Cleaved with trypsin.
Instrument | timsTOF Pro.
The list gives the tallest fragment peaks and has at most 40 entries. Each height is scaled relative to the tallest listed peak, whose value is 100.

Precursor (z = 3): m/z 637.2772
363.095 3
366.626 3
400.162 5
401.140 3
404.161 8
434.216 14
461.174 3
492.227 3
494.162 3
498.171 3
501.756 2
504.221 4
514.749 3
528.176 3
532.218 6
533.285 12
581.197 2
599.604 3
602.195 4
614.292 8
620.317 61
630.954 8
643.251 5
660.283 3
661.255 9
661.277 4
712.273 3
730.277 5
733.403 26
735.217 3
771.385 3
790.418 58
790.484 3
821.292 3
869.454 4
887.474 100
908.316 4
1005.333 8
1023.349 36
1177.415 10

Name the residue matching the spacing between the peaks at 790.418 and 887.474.
It works out to 97.056, which fits proline (P) (residue mass 97.053).

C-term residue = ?
It is arginine (R).

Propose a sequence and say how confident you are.
- C[Carbamidomethyl]KDGAEC[Carbamidomethyl]SDPGLSVC[Carbamidomethyl]VR | secure, 99%

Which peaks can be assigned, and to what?
y8	887.474
y5	620.317
y7	790.418
b9	1023.349
y6	733.403
y3	434.216
y4	533.285
b11	1177.415
b6	661.255
b9-H2O	1005.333
b3	404.161
internal-PGLSVC[Carbamidomethyl]	614.292
b5	532.218
b6-H2O	643.251
b8	908.316
a5	504.221
y8-H2O	869.454
b7	821.292
b4	461.174
internal-C[Carbamidomethyl]SD	363.095
y9(2+)	501.756

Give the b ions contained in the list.
b3, b4, b5, b6, b7, b8, b9 and b11.

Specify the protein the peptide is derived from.
Complement component C7 (CO7, B5X0R1, Salmo salar), residues 792 to 808; it is shared, with other genes numbering 1.